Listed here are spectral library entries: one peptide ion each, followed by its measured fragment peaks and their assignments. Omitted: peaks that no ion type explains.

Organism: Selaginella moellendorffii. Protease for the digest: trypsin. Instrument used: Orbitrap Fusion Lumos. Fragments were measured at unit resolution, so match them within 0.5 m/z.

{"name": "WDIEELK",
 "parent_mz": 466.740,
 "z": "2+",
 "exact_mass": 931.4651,
 "ms2": [[260.30,21,"y(2)"],[285.20,18,"b(2)-NH3"],[302.20,25,"b(2)"],[518.43,29,"y(4)"],[631.50,100,"y(5)"],[632.52,33,"y(5) isotope"],[656.41,21,"b(5)-NH3"],[657.43,10,"b(5)-NH3 isotope"],[673.40,27,"b(5)"],[674.43,7,"b(5) isotope"],[746.57,39,"y(6)"],[747.55,13,"y(6) isotope"],[786.56,16,"b(6)"],[787.59,8,"b(6) isotope"]]}
Conf.: high

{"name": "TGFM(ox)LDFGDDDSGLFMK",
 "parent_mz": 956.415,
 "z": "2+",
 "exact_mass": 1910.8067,
 "ms2": [[681.55,25,"b(6)"],[682.58,32,"y(6)"],[797.75,25,"y(7)"],[828.51,31,"b(7)"],[877.76,26,"y(15)++"],[912.62,82,"y(8)"],[913.65,46,"y(8) isotope"],[1000.73,32,"b(9)"],[1084.68,100,"y(10)"],[1085.69,60,"y(10) isotope"],[1231.77,71,"y(11)"],[1232.79,60,"y(11) isotope"],[1346.85,79,"y(12)"],[1347.88,54,"y(12) isotope"],[1459.99,24,"y(13)"],[1460.95,25,"y(13) isotope"]]}
Conf.: high

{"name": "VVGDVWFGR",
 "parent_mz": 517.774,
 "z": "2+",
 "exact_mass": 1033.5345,
 "ms2": [[199.20,9,"b(2)"],[371.38,7,"b(4)"],[379.37,7,"y(3)"],[470.42,15,"b(5)"],[471.42,3,"b(5) isotope"],[509.05,22,"precursor-H2O++"],[565.43,28,"y(4)"],[566.37,10,"y(4) isotope"],[656.55,5,"b(6)"],[657.53,2,"b(6) isotope"],[664.56,9,"y(5)"],[665.54,4,"y(5) isotope"],[779.62,4,"y(6)"],[803.68,3,"b(7)"],[836.64,100,"y(7)"],[837.59,50,"y(7) isotope"],[935.70,4,"y(8)"]]}
Conf.: high